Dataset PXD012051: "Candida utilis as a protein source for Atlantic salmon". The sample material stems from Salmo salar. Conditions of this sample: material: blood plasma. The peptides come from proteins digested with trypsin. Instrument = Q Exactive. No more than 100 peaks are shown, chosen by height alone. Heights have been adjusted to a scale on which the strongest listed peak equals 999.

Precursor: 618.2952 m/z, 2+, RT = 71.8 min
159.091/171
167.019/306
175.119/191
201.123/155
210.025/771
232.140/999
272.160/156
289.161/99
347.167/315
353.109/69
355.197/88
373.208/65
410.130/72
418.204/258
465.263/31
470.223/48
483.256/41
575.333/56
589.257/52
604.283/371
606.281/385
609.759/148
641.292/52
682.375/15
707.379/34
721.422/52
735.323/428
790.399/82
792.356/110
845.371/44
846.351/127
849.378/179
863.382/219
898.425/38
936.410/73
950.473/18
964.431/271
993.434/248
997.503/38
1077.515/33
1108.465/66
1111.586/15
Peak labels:
* 232.140 = y2
* 735.323 = y6
* 604.283 = y5
* 347.167 = y3
* 964.431 = y8
* 418.204 = y4
* 863.382 = y7
* 175.119 = y1
* 159.091 = Imm-W
* 272.160 = b3
* 846.351 = y7-NH3
* 355.197 = b4-H2O
* 373.208 = b4
* 483.256 = b5-H2O
* 1077.515 = y9
Interpretation: TGLTQMWAN[+0.9840]GR 99%
PTMs: deamidation on N9
Monoisotopic mass: 1234.5765 Da
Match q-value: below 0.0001
Protein match: Pentraxin family member (CRP, B5X672)
Location: 127-137
Protein's organism: Salmo salar
Neutral mass: 1234.576 Da
Residues whose order the peaks leave open: T1-G2